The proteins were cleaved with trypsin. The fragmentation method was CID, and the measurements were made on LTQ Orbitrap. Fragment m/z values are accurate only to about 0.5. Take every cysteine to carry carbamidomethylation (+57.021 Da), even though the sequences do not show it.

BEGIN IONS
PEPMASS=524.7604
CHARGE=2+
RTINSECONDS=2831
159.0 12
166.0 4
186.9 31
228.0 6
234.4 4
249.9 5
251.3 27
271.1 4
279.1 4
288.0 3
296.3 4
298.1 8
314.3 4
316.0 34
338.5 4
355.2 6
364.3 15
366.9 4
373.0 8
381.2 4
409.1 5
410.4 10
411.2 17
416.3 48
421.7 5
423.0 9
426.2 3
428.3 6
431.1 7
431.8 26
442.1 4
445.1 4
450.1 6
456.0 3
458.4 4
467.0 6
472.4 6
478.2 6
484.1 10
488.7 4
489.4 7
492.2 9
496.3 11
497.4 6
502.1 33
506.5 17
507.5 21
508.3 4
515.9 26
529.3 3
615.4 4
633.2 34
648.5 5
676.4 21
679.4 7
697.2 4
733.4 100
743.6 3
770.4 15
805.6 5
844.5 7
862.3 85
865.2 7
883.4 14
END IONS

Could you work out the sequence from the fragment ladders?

Precursor: m/z 524.7604; charge: 2+; neutral mass: 1047.506 Da.

Reading the y ions from the C-terminus, with water plus a proton (19.018) as the start:
y1 166.0: +147.0 = F
y2 279.1: +113.1 = L/I
y3 416.3: +137.2 = H
y4 529.3: +113.0 = L/I
y5 676.4: +147.1 = F
y6 733.4: +57.0 = G
y7 862.3: +128.9 = E
From the end of the y ladder to the whole peptide (MH+): 186.2 = a gap consistent with W, or A + D, or E + G, or S + V

For the b series, read from the N-terminus and start from a proton (1.007):
b(n) 186.9: +185.9 = a gap consistent with W, or A + D, or E + G, or S + V
b(n) 316.0: +129.1 = E
b(n) 373.0: +57.0 = G
b(n) 633.2: +260.2 = a gap consistent with E + M, or F + L/I, or L/I + M(+15.99), or P + Y
b(n) 770.4: +137.2 = H
b(n) 883.4: +113.0 = L/I
Between the last b ion and the whole peptide (MH+ - H2O): 147.1 = F

What the steps support is [185.9]EGFLHLF; they leave the rest open. L = Leu or Ile.

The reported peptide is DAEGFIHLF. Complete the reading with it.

DA accounts for the 185.9 gap (calc. 186.064).
The whole peptide comes to 1047.503 Da, against 1047.506 measured.

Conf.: 99%
Fragment assignments:
166.0	y1
279.1	y2
416.3	y3
529.3	y4
676.4	y5
733.4	y6
862.3	y7
431.8	y7^2+
186.9	b2
316.0	b3
373.0	b4
633.2	b6
770.4	b7
883.4	b8
844.5	y7-H2O
298.1	b3-H2O
502.1	b5-H2O
159.0	a2
288.0	a3
492.2	a5
515.9	prec-H2O^2+